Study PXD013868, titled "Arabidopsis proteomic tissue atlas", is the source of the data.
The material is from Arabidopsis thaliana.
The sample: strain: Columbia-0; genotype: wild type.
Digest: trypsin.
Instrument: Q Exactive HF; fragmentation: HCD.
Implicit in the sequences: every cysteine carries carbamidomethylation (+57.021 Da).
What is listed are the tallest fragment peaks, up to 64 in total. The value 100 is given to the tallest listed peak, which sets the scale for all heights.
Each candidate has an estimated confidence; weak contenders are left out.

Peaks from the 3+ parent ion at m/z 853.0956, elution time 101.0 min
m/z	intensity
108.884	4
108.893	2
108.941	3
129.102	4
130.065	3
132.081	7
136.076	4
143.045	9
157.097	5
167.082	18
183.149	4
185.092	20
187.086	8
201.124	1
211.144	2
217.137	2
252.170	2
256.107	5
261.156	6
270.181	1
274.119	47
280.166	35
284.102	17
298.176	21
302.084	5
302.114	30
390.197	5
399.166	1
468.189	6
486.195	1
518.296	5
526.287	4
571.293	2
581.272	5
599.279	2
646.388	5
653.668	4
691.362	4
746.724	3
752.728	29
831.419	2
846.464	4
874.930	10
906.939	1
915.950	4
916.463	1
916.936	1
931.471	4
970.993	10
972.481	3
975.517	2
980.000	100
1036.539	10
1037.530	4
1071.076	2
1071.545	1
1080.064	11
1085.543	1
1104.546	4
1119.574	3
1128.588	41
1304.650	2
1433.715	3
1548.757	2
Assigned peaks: 980.000 (y(17)^2) | 274.119 (a(2)) | 1128.588 (y(20)^2) | 280.166 (int. PSL-18) | 302.114 (b(2)) | 752.728 (y(20)^3) | 298.176 (int. PSL) | 185.092 (int. PS) | 167.082 (int. PS-18) | 284.102 (b(2)-18) | 1080.064 (y(19)^2) | 874.930 (y(15)^2) | 970.993 (y(17)-18^2) | 1036.539 (y(18)^2) | 187.086 (y(3)-17^2) | 468.189 (b(4)-18) | 261.156 (y(2)) | 518.296 (y(4)) | 581.272 (b(5)-18) | 646.388 (y(5)) | 157.097 (int. PS-28) | 390.197 (y(3)) | 1104.546 (y(9)) | 183.149 (int. LP-28) | 526.287 (int. PLSLD) | 846.464 (y(7)) | 931.471 (y(16)^2) | 129.102 (y(1)-18) | 1433.715 (y(12)) | 1119.574 (y(20)-18^2) | 831.419 (y(14)^2) | 211.144 (int. LP) | 1548.757 (y(13)) | 975.517 (y(8)) | 599.279 (b(5)) | 1304.650 (y(11)) | 201.124 (int. SL) | 486.195 (b(4)) | 399.166 (b(3)) | 1071.545 (y(19)-17^2)
Best candidate: DWPSLPLSLDESIEEAEKKENK (99%)
Molecular formula: C112H177N27O41 | Precursor error: +2.1 ppm | Matched intensity: 86% | Backbone bonds with an ion: 17 of 21